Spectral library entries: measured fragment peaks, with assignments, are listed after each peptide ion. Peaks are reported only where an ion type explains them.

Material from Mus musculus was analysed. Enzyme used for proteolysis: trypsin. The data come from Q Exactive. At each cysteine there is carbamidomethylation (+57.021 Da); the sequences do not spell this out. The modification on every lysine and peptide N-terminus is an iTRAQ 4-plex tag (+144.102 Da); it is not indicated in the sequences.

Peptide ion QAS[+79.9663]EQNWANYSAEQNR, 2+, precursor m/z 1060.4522
> 101.071 10 = Q immonium
> 145.109 83 = tag ion
> 175.119 75 = y1
> 245.173 36 = a1
> 272.135 20 = y2-NH3
> 273.168 100 = b1
> 344.206 39 = b2
> 400.194 11 = y3-NH3
> 413.226 74 = b3-H3PO4
> 417.220 59 = y3
> 542.271 40 = b4-H3PO4
> 617.299 25 = y5
> 670.328 37 = b5-H3PO4
> 704.332 39 = y6
> 784.368 51 = b6-H3PO4
> 867.394 28 = y7
> 981.436 27 = y8
> 1052.474 59 = y9
> 1238.550 31 = y10
> 1352.591 11 = y11
> 1749.753 18 = y15-H3PO4
Assignment confidence: 99%